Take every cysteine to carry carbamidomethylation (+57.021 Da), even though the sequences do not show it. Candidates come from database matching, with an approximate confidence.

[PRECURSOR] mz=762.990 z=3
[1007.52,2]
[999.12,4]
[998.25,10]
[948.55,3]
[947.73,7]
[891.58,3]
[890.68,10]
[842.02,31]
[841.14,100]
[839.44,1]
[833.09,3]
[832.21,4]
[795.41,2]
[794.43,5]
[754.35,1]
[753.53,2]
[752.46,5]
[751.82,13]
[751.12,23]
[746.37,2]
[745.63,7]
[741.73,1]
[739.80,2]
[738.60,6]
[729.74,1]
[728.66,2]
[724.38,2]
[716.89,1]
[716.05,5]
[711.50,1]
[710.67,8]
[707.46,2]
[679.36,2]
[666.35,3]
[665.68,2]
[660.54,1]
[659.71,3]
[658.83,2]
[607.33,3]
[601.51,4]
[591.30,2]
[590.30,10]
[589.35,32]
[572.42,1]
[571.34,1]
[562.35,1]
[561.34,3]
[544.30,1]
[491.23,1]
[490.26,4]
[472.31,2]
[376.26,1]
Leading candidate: EYTNVYSNDGHNVDNEGTMK
ID confidence: 99%
Modifications: none | Elemental formula: C94H139N27O38S | Calculated monoisotopic mass: 2285.9495 Da | Matched intensity: 61% | Bonds covered: 8 of 19 | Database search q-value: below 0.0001
Peak identities: y15++ 841.14, b5-H2O 589.35, y14-NH3++ 751.12, y16++ 890.68, y18++ 998.25, b5-H2O 13C 590.30, y13++ 716.05, y7 794.43, b4-H2O 490.26, y11++ 601.51, b5 607.33, y12++ 658.83, y7 13C 795.41, y6 679.36, b4-H2O 13C 491.23

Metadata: In terms of species, the sample is from Eubacterium limosum. Recorded for this sample: strain: ATCC 8486; material: cells; medium: defined medium with 50 mM proline betaine; treatment: growth substrate proline betaine. The digesting enzyme was trypsin. Instrument used: Orbitrap Fusion. Low-resolution MS/MS; allow 0.5 m/z on fragment masses.